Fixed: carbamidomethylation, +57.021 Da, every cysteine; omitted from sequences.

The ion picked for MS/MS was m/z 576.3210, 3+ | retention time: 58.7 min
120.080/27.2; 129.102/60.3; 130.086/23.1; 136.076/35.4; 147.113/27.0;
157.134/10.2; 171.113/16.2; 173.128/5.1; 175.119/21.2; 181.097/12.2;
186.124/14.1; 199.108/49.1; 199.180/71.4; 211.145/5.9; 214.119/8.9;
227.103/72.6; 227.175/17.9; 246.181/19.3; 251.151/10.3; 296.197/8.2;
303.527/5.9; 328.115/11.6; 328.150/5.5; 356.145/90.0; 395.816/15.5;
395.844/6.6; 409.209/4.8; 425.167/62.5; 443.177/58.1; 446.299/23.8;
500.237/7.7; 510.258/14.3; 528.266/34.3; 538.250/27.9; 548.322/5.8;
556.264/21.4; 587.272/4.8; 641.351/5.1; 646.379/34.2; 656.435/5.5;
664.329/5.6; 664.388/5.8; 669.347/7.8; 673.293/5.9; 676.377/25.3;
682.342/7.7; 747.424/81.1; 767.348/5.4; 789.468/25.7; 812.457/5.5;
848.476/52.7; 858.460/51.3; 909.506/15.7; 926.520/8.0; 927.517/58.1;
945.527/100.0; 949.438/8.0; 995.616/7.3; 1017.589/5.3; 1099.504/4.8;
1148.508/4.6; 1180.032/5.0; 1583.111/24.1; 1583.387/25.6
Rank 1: LLPEESIPTTAESLVK
ID confidence: high, 99%
Not ruled out: none
Modifications: none; Monoisotopic mass: 1725.9400 Da; Precursor error: +0.7 ppm; Backbone bonds with an ion: 9 of 15; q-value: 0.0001; Observed mass: 1725.941 Da; Residues whose order the peaks leave open: P3-S6, A11-E12, S13-L14
Fragment matches:
120.080/27.2 none; 129.102/60.3 y1-H2O+; 130.086/23.1 y1-NH3+; 136.076/35.4 none; 147.113/27.0 y1+;
157.134/10.2 none; 171.113/16.2 none; 173.128/5.1 none; 175.119/21.2 none; 181.097/12.2 none;
186.124/14.1 none; 199.108/49.1 none; 199.180/71.4 a2+; 211.145/5.9 none; 214.119/8.9 none;
227.103/72.6 none; 227.175/17.9 b2+; 246.181/19.3 y2+; 251.151/10.3 none; 296.197/8.2 none;
303.527/5.9 none; 328.115/11.6 none; 328.150/5.5 none; 356.145/90.0 int(PEE); 395.816/15.5 none;
395.844/6.6 none; 409.209/4.8 none; 425.167/62.5 none; 443.177/58.1 int(PEES); 446.299/23.8 y4+;
500.237/7.7 int(PTTAE); 510.258/14.3 none; 528.266/34.3 none; 538.250/27.9 none; 548.322/5.8 none;
556.264/21.4 int(PEESI); 587.272/4.8 int(PTTAES); 641.351/5.1 a6+; 646.379/34.2 y6+; 656.435/5.5 none;
664.329/5.6 none; 664.388/5.8 none; 669.347/7.8 b6+; 673.293/5.9 none; 676.377/25.3 none;
682.342/7.7 none; 747.424/81.1 y7+; 767.348/5.4 none; 789.468/25.7 none; 812.457/5.5 none;
848.476/52.7 y8+; 858.460/51.3 none; 909.506/15.7 none; 926.520/8.0 none; 927.517/58.1 y9-H2O+;
945.527/100.0 y9+; 949.438/8.0 none; 995.616/7.3 none; 1017.589/5.3 none; 1099.504/4.8 none;
1148.508/4.6 none; 1180.032/5.0 none; 1583.111/24.1 none; 1583.387/25.6 none

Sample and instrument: Material from Schistosoma mansoni was analysed. Sample conditions: material: esophageal fragment; time: adult, 45 days after mouse infection. The digest was prepared with trypsin.